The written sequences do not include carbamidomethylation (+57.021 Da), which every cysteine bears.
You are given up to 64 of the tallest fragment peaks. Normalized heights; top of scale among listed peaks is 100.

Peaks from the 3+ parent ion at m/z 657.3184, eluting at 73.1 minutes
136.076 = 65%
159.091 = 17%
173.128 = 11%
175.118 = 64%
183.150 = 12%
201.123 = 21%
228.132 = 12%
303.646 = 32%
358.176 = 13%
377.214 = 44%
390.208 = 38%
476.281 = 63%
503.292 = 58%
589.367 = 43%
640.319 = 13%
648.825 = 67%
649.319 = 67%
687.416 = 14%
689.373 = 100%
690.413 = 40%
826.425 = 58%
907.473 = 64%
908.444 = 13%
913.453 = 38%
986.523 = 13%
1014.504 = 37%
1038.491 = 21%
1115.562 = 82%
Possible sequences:
* VTDPIM(ox)ASTMGCTLVTTR, 80%
* VTDPIMASTM(ox)GCTLVTTR, 20%
Source protein: phosphoenolpyruvate carboxykinase (ATP) (IGS65_001645, A0AAX1K3W5)
Protein positions: 384-401
Protein's organism: Streptococcus mutans
Observed mass: 1968.933 Da
Peak identities, taking the likeliest candidate:
136.076 = 65% ?
159.091 = 17% ?
173.128 = 11% a2
175.118 = 64% y1
183.150 = 12% ?
201.123 = 21% b2
228.132 = 12% ?
303.646 = 32% ?
358.176 = 13% ?
377.214 = 44% y3
390.208 = 38% ?
476.281 = 63% y4
503.292 = 58% ?
589.367 = 43% y5
640.319 = 13% ?
648.825 = 67% ?
649.319 = 67% y12++
687.416 = 14% ?
689.373 = 100% ?
690.413 = 40% y6
826.425 = 58% ?
907.473 = 64% y8
908.444 = 13% ?
913.453 = 38% ?
986.523 = 13% ?
1014.504 = 37% ?
1038.491 = 21% ?
1115.562 = 82% ?

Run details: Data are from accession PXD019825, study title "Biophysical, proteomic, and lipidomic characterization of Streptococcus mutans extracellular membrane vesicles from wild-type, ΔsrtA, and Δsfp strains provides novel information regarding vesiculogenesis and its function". Sample source (organism): Streptococcus mutans serotype C. Proteins were digested with trypsin. Run on Q Exactive HF.